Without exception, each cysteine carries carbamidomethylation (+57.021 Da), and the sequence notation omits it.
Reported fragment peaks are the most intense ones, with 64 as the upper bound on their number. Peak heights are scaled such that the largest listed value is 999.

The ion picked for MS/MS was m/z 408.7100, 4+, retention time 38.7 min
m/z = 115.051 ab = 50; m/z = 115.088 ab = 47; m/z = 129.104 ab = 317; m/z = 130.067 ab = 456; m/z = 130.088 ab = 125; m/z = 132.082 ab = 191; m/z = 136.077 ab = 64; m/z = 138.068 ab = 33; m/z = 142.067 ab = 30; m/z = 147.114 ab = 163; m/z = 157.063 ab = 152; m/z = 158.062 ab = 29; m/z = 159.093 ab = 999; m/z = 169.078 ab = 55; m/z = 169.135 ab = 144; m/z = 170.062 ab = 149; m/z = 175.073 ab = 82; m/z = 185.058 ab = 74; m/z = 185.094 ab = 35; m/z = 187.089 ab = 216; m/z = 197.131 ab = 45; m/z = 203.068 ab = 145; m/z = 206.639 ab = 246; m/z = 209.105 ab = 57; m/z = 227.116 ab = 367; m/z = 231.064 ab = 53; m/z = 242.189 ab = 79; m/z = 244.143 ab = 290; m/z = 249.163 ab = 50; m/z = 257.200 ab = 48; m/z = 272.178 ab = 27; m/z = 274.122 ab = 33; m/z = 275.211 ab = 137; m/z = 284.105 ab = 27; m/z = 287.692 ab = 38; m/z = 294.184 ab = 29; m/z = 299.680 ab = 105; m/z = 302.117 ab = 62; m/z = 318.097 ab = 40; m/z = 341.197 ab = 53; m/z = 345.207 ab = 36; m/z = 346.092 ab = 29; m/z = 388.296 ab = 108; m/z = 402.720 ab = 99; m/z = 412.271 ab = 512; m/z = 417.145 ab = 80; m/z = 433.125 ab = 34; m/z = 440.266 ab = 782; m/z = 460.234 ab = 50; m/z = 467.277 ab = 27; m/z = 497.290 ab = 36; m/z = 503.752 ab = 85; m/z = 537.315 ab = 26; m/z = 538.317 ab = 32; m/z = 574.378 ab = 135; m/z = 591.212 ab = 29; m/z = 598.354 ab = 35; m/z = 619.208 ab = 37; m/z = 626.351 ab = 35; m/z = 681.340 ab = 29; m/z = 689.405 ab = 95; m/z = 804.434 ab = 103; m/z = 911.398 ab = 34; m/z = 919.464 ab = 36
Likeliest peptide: SRPVWSDDDWLKK
Confidence: 90%
Elemental formula: C74H110N20O22 | Calculated mass: 1630.8104 Da | Precursor error: +0.3 ppm | Backbone bonds with an ion: 11 of 12 | Source protein: Peptidyl-prolyl cis-trans isomerase E (PPIE, Q9UNP9) | Residues: 92-104 | Species: Homo sapiens | Precursor neutral mass: 1630.811 Da | Order taken from the database: S1-R2
Ion assignments: 147.114 [y_1] | 275.211 [y_2] | 388.296 [y_3] | 574.378 [y_4] | 287.692 [y_4++] | 689.405 [y_5] | 345.207 [y_5++] | 804.434 [y_6] | 402.720 [y_6++] | 919.464 [y_7] | 460.234 [y_7++] | 503.752 [y_8++] | 244.143 [b_2] | 341.197 [b_3] | 440.266 [b_4] | 626.351 [b_5] | 129.104 [y_1-H2O] | 130.088 [y_1-NH3] | 257.200 [y_2-H2O] | 227.116 [b_2-NH3] | 412.271 [a_4] | 598.354 [a_5] | 169.135 [internal-PV-CO] | 175.073 [internal-SD-CO] | 185.058 [internal-SD-H2O] | 197.131 [internal-PV] | 203.068 [internal-SD] | 231.064 [internal-DD] | 242.189 [internal-LK] | 274.122 [internal-WS] | 302.117 [internal-DW] | 318.097 [internal-SDD] | 346.092 [internal-DDD] | 417.145 [internal-DDW] | 433.125 [internal-SDDD] | 159.093 [Imm-W]

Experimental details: The sample derives from Homo sapiens. The spectra were recorded with HCD fragmentation.